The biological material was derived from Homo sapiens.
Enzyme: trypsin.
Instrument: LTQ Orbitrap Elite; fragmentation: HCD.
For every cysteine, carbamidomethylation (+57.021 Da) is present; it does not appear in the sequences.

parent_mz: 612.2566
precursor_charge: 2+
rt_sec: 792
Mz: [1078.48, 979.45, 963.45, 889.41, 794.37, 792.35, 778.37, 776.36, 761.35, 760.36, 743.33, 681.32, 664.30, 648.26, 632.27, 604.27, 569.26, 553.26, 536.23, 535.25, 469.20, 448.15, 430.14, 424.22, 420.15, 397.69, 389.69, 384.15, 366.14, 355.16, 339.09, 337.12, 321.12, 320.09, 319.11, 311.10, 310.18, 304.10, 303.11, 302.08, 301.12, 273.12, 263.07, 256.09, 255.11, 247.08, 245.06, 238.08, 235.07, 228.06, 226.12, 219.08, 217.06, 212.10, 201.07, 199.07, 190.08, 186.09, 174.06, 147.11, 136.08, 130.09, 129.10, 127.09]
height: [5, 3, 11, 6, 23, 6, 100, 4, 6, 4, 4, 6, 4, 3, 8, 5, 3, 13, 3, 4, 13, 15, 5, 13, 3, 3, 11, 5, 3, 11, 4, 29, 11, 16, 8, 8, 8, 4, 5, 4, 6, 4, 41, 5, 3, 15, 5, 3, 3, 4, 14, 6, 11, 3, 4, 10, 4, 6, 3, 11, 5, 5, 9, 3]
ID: MDSNHQSNYK, probability 90%
Modifications: none
Chemical formula: C49H74N16O19S
Theoretical neutral mass: 1222.5037 Da
Mass error: -4.1 ppm
Protein's organism: Homo sapiens
Measured neutral mass: 1222.499 Da
Residues whose order the peaks leave open: M1-D2, S3-N4, H5-S7
Assignments:
129.10: y1-H2O
130.09: y1-NH3
136.08: Y immonium
147.11: y1
219.08: a2
247.08: b2
310.18: y2
420.15: a4
424.22: y3
430.14: b4-H2O
448.15: b4